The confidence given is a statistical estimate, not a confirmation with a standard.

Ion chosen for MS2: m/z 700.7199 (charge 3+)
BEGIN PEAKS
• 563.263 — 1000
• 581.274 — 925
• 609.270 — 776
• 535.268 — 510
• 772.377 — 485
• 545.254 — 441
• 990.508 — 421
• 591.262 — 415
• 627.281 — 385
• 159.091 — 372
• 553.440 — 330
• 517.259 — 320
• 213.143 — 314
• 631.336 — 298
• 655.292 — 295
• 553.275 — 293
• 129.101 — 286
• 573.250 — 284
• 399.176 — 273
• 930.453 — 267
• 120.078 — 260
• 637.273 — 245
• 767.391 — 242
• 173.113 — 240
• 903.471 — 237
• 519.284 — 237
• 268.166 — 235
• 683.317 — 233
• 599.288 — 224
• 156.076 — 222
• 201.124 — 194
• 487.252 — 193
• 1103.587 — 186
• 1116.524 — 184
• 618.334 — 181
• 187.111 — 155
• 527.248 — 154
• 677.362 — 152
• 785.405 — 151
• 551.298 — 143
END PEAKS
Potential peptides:
  VLINDETIVLSGDLVATEAK (90%)
Modified residues: none
Molecular formula: C92H158N22O33
Monoisotopic mass: 2099.1362 Da
Precursor error: +0.8 ppm
Matched intensity: 18%
Bonds covered: 6 of 19
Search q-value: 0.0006
Order not fixed by the main ion series: V1-T7, I8-V9, G12-L14, A16-K20
Peak identities:
* 990.51 = y10
* 129.10 = y1-H2O
* 767.39 = b7-H2O
* 903.47 = y9
* 519.28 = y5
* 201.12 = y2-NH3
* 487.25 = y10-NH3++
* 1103.59 = y11
* 618.33 = y6
* 785.41 = b7

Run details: Digestion was done with trypsin.